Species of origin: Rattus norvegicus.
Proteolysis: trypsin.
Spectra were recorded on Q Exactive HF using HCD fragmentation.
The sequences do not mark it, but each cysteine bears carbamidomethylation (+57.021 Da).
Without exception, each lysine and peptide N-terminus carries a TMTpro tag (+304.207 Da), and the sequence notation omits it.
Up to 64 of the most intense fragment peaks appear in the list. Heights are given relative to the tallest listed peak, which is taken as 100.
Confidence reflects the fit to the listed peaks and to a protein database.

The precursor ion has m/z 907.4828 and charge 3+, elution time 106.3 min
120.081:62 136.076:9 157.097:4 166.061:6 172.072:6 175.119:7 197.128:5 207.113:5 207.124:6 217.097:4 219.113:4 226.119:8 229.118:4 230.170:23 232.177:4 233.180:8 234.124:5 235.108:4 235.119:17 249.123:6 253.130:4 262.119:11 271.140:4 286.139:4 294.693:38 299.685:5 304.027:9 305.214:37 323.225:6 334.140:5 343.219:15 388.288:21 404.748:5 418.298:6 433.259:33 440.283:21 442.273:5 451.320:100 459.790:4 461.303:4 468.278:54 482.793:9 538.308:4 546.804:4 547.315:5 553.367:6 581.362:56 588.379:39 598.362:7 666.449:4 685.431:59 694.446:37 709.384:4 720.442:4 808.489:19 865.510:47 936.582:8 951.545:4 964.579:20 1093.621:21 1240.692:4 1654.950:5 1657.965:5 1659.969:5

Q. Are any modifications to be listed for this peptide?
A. Negative.

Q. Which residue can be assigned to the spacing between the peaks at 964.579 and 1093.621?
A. With a residue mass of 129.043, glutamate (E) matches the gap of 129.042.

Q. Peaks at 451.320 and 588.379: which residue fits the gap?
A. Taking the difference yields 137.059, in agreement with histidine (H), residue mass 137.059.

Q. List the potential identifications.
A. YLLNGVEFADSFNFNPHK, probability 99%

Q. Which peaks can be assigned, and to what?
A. F immonium = 120.081; Y immonium = 136.076; internal GV = 157.097; internal NG = 172.072; internal SF-CO = 207.113; internal PH-CO = 207.124; internal SF-H2O = 217.097; internal FA = 219.113; internal VE = 229.118; internal FN-CO = 234.124; internal SF = 235.108; internal PH = 235.119; internal FN = 262.119; internal NGV = 271.140; internal GVE = 286.139; y2++ = 294.693; intact tag = 305.214; internal FAD = 334.140; y3++ = 343.219; a1 = 440.283; y1 = 451.320; b1 = 468.278; a2 = 553.367; b2 = 581.362; y2 = 588.379; a3 = 666.449; y3 = 685.431; b3 = 694.446; b4 = 808.489; b5 = 865.510; a6 = 936.582; b6 = 964.579; b7 = 1093.621; b8 = 1240.692

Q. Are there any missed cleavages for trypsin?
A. No site was missed.

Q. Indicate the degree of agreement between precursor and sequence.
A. Compared with the calculated m/z (907.4825), the error amounts to +0.4 ppm.